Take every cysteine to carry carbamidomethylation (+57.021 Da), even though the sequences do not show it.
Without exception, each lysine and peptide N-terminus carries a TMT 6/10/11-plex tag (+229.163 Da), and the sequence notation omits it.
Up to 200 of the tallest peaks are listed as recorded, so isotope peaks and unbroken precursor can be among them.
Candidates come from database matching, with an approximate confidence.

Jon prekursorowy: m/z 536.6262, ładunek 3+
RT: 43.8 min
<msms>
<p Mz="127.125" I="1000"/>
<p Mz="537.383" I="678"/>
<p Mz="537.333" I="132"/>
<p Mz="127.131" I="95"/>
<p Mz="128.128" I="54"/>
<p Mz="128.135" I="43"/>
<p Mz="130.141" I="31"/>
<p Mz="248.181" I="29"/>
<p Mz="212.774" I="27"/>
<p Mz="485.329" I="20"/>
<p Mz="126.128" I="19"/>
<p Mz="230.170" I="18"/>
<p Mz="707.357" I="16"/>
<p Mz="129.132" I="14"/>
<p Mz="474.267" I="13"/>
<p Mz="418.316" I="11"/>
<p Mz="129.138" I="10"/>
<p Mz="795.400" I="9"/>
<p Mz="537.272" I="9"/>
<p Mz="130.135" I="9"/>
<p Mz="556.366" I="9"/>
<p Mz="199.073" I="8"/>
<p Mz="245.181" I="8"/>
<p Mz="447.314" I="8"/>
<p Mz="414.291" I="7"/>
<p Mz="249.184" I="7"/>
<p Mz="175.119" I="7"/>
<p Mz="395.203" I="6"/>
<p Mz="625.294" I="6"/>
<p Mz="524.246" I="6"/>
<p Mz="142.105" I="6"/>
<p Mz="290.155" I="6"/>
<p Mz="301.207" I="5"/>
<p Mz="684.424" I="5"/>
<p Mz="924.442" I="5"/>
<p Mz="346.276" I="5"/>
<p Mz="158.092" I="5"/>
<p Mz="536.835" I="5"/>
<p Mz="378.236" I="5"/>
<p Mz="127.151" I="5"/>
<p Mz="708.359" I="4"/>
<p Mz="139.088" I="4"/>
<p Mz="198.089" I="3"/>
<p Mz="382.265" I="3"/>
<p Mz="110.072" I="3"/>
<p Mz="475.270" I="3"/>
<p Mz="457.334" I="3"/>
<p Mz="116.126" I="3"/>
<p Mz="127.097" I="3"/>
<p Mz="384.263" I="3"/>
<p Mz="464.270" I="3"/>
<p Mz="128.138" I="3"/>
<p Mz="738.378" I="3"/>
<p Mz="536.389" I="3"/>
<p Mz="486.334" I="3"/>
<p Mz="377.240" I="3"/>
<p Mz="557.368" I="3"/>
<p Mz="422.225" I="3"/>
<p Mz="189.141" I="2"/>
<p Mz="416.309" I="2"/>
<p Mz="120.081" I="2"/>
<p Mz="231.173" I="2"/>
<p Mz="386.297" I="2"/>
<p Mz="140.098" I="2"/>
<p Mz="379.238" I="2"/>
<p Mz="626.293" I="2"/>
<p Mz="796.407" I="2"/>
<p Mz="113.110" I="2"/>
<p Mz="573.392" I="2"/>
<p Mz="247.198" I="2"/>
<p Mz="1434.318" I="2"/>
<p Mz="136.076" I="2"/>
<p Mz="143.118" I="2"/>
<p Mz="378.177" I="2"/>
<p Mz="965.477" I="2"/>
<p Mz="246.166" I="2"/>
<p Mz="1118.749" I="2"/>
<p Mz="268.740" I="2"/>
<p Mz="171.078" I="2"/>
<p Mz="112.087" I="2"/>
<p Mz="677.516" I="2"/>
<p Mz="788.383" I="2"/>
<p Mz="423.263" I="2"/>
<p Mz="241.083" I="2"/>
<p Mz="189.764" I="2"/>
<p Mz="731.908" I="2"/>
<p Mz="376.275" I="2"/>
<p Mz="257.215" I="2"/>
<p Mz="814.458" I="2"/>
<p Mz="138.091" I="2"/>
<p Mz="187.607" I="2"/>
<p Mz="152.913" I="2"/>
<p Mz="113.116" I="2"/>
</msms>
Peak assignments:
175.119	y1
395.203	y3
524.246	y4
625.294	y5
738.378	y6
795.400	y7
924.442	y8
301.207	b1
414.291	b2
485.329	b3
556.366	b4
684.424	b5
158.092	y1-17
378.177	y3-17
386.297	a2
457.334	a3
112.087	R-17 immonium
136.076	Y immonium
230.170	intact tag
126.128	tag reporter
127.125	tag reporter
127.131	tag reporter
128.128	tag reporter
128.135	tag reporter
128.138	tag reporter
129.132	tag reporter
129.138	tag reporter
130.135	tag reporter
130.141	tag reporter
231.173	intact tag isotope
486.334	b3 isotope
557.368	b4 isotope
626.293	y5 isotope
796.407	y7 isotope
Putative peptide: AIAAQEGLTEGYR
Estimated confidence: confident
Could also be: none close
Modifications: only the fixed ones
Calculated monoisotopic mass: 1606.8518 Da
Mass error: +3.1 ppm
Intensity explained: 57%
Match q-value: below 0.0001
Neutral mass: 1606.857 Da

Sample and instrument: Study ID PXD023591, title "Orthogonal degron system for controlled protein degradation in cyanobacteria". Sample source (organism): Synechococcus elongatus PCC 7942 = FACHB-805. Experimental condition: strain: PCC 7942; method: TMT labelling, nanoLC-MS/MS Q Exactive HF-X, HCD DDA; mixed conditions: uninduced, 2 h induced, 4 h induced degron system (3 replicates each). Digestion enzyme: trypsin.